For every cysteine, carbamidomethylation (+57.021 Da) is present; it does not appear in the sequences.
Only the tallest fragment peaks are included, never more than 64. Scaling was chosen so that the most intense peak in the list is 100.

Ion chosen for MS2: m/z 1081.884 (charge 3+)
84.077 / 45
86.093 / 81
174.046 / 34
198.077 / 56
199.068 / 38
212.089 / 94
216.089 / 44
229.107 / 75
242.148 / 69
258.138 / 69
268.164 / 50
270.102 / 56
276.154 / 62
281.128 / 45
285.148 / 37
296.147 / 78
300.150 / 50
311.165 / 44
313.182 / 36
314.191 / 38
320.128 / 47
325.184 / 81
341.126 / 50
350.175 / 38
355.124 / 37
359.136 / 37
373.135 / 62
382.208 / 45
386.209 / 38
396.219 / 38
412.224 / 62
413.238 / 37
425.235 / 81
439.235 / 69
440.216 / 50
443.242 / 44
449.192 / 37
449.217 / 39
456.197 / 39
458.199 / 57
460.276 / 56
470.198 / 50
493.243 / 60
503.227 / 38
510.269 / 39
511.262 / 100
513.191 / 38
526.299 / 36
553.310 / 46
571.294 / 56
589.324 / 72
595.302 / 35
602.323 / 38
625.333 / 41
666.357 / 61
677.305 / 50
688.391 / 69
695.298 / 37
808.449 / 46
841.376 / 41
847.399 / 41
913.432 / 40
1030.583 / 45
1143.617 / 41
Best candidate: GLNTAVGDEGGFAPNLGSNEEALQTIVEAIEK (about even, 60%) / none of these (about even, 40%)
Identified fragments:
- y2, 276.154
- b4, 386.209
- b5-H2O, 439.235
- b5-NH3, 440.216
- y4-NH3, 443.242
- y4, 460.276
- y5, 589.324
- y6, 688.391
- y9, 1030.583

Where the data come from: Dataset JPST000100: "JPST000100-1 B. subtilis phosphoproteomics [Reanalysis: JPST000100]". Species sampled: Bacillus subtilis. Sample details: extract: phosphopeptide enrichment. Protease used: trypsin. Spectrometer: TripleTOF 5600.